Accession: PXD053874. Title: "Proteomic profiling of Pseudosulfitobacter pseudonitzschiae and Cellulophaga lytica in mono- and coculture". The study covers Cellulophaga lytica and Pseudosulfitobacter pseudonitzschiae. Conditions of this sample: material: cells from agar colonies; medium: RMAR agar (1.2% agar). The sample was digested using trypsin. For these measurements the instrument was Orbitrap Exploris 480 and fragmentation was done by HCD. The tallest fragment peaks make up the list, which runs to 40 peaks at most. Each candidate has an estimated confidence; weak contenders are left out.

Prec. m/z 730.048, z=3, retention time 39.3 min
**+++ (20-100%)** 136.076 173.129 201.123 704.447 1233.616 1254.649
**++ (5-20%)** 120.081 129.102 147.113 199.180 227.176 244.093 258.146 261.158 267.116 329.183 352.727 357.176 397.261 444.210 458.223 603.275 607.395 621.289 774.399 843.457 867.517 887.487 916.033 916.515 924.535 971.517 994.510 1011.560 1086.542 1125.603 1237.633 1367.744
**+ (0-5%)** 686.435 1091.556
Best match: SLGADITYLENSGYPPLHIK
Match confidence: 0.99
PTMs: none; Formula: C100H154N24O31; Theoretical neutral mass: 2187.1212 Da; Explained intensity: 73%; Bond coverage: 14 of 19; Species: Cellulophaga lytica; Observed mass: 2187.122 Da; Order not fixed by the main ion series: S1-L2, I6-Y8, P16-L17, H18-I19
Annotation: y1 = 147.113 | y3 = 397.261 | y5 = 607.395 | y6 = 704.447 | y6++ = 352.727 | y7 = 867.517 | y8 = 924.535 | y9 = 1011.560 | y10 = 1125.603 | y11 = 1254.649 | y12 = 1367.744 | y18++ = 994.510 | b2 = 201.123 | b3 = 258.146 | b4 = 329.183 | b5 = 444.210 | y1-H2O = 129.102 | y11-NH3 = 1237.633 | a2 = 173.129 | int(EN) = 244.093 | int(LEN) = 357.176 | imm. Y = 136.076